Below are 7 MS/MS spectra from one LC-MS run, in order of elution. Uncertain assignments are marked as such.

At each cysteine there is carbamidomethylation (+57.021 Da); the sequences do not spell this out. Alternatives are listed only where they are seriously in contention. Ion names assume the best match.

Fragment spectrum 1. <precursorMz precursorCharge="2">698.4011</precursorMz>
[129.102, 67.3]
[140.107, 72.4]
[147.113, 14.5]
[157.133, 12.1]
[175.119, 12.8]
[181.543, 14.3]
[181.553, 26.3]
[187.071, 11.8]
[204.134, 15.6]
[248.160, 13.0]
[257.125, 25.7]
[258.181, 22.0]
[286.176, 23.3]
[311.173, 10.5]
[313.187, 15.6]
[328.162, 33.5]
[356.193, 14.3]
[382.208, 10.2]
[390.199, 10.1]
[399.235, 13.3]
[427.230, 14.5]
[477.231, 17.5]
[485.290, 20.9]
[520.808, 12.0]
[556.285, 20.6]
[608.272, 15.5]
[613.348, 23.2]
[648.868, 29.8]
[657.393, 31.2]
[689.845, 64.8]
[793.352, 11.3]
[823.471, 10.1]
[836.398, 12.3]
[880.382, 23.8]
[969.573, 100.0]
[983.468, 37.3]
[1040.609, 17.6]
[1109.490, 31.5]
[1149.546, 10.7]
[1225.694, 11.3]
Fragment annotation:
mz,ion
147.113,y1
657.393,y6
969.573,y9
485.290,y9++
1040.609,y10
520.808,y10++
1225.694,y13
613.348,y13++
648.868,y14++
356.193,b5
427.230,b6
129.102,y1-H2O
399.235,a6
257.125,AGGA internal
313.187,PSK internal
Assignment: VAGGAAPSKPASAK(prop)K, speculative, 30%

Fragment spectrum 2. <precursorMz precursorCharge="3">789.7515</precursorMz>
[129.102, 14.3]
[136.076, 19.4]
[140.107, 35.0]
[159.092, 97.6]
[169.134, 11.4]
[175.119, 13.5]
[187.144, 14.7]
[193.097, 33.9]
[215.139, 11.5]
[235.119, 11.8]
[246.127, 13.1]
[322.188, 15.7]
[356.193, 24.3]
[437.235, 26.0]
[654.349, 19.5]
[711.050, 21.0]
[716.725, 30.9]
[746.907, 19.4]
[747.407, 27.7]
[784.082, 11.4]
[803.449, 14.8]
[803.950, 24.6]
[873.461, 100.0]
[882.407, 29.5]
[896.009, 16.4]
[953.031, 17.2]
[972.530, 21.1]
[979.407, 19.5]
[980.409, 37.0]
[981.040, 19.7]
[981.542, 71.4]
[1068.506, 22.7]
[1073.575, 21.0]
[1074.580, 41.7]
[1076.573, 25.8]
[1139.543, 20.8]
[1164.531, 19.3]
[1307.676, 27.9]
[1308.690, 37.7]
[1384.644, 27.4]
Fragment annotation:
mz,ion
175.119,y1
873.461,y7
437.235,y7++
972.530,y8
1073.575,y9
654.349,y11++
746.907,y13++
803.449,y14++
981.040,y17++
193.097,a2
784.082,parent-NH3+++
235.119,PH internal
356.193,GNK(prop) internal
136.076,imm(Y)
159.092,imm(W)
747.407,y13++ isotope
803.950,y14++ isotope
Assignment: GYWGNK(prop)IGKPHTVPCK(prop)VTGR, speculative, 35%

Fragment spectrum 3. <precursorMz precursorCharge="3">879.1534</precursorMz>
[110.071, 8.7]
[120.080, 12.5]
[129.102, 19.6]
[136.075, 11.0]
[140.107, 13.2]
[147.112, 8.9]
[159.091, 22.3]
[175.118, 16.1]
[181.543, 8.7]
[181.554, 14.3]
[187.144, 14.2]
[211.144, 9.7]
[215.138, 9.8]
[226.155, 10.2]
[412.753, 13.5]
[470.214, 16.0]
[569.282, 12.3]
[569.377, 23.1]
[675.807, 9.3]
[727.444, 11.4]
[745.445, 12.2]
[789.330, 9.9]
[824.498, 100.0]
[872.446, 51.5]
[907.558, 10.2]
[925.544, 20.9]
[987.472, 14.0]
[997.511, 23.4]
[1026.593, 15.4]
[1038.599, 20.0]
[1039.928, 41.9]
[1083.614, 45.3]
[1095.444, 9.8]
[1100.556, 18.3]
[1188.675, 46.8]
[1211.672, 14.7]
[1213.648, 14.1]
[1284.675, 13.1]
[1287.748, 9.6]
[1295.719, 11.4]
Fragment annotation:
mz,ion
175.118,y1
569.377,y4
727.444,y6
824.498,y7
412.753,y7++
925.544,y8
1026.593,y9
1083.614,y10
1211.672,y11
907.558,b9
1038.599,b10
1295.719,b12
187.144,LT-CO internal
211.144,PL internal
215.138,LT internal
226.155,PK internal
159.091,imm(W)
Assignment: SPKPLLTGLMWAQQGTTPGTPK(prop)LR as its M+1 isotope, tentative, 40%

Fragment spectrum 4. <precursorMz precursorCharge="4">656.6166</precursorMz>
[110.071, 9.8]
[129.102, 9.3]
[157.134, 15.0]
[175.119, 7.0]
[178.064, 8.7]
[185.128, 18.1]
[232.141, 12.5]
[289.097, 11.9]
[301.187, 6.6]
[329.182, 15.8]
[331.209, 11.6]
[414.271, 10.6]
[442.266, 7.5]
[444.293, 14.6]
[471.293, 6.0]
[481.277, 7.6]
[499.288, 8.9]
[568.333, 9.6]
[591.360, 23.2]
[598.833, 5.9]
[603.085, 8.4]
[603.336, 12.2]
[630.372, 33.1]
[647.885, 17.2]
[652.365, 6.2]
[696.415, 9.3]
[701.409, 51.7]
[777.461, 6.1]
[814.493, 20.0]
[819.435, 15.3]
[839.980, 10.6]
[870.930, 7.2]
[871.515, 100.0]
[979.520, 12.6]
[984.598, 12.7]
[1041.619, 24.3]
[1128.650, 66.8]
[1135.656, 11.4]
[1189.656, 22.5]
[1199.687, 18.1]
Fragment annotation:
mz,ion
175.119,y1
696.415,y5
1135.656,y9
568.333,y9++
603.085,y20++++
652.365,parent-NH3++++
110.071,imm(H)
603.336,y20++++ isotope
Assignment: TLHTTASNWLHLIPQTLSHLK(prop)R, speculative, 35%

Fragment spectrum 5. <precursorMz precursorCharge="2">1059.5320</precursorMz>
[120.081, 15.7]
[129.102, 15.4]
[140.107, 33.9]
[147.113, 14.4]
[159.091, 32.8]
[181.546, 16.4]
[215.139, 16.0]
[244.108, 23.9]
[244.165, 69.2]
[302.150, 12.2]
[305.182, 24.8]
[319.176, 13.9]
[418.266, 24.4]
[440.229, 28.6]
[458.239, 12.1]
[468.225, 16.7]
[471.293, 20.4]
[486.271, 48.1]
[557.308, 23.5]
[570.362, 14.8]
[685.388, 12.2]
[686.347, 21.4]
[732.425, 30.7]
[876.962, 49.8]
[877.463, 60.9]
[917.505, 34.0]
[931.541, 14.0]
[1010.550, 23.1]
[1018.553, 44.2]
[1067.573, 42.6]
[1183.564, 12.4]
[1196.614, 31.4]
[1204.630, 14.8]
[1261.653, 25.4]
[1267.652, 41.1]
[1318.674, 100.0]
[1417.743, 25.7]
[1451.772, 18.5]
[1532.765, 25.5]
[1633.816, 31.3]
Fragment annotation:
mz,ion
147.113,y1
244.165,y2
471.293,y4
570.362,y5
685.388,y6
1010.550,y9
1067.573,y10
1196.614,y11
1267.652,y12
1451.772,y13
876.962,y16++
129.102,y1-H2O
302.150,PGF internal
486.271,PGFK(prop) internal
557.308,PGFK(prop)A internal
686.347,PGFK(prop)AE internal
120.081,imm(F)
877.463,y16++ isotope
Assignment: FSMPGFK(prop)AEGPEVDVNLPK, good, 90%
Mass error: -0.4 ppm
Organism: Homo sapiens

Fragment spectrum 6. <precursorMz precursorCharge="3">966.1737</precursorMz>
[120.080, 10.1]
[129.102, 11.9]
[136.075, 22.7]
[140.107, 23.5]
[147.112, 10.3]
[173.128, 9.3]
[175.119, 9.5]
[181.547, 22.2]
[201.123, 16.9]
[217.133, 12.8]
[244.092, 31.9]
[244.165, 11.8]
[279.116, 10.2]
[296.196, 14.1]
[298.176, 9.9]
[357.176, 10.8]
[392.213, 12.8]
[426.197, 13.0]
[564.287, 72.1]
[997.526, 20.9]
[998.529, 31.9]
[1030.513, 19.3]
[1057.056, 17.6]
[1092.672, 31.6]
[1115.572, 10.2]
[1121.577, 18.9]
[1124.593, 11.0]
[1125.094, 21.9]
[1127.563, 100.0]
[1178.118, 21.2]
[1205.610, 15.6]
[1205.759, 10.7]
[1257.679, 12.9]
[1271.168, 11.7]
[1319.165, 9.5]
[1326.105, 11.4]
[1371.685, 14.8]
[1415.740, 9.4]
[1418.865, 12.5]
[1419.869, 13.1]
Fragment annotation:
mz,ion
175.119,y1
1030.513,y9
1127.563,y10
564.287,y10++
1371.685,y12
201.123,b2
298.176,b3
173.128,a2
120.080,imm(F)
136.075,imm(Y)
Assignment: SLPLPNDK(prop)TLLYNPFPPTNESDVIR, speculative, 35%

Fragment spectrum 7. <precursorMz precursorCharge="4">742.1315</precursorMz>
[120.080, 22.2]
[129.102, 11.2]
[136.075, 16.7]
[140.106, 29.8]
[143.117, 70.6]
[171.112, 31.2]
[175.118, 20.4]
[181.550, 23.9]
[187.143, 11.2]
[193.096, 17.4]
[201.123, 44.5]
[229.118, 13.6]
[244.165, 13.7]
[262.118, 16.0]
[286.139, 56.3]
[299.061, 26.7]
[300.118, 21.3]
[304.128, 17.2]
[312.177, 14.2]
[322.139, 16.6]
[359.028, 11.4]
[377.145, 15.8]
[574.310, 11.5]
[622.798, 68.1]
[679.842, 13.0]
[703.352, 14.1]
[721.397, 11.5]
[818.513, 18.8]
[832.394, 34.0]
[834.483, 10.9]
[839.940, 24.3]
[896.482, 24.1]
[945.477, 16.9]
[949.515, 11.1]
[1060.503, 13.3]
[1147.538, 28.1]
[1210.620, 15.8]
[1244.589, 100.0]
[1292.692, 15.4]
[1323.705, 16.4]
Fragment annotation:
mz,ion
175.118,y1
312.177,y2
574.310,y4
703.352,y5
832.394,y6
945.477,y7
1060.503,y8
1147.538,y9
1244.589,y10
622.798,y10++
171.112,b2
286.139,b3
143.117,a2
201.123,IS internal
229.118,LD internal
262.118,NF internal
300.118,PSD internal
377.145,NFD internal
120.080,imm(F)
136.075,imm(Y)
Assignment: GLDISNVK(prop)HVINFDLPSDIEEYVHR, speculative, 35%

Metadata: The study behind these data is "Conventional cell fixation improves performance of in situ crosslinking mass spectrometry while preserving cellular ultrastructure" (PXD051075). Organisms in this study: Escherichia coli and Homo sapiens. Sample details: strain: A549; material: cells; treatment: 4% formaldehyde fixation; dose: 1 mM labeling reagent; time: 30 min labeling; medium: Ham's F-12K with 10% FBS. Peptides were produced with trypsin as the protease. Fragmentation: HCD; instrument: Orbitrap Eclipse.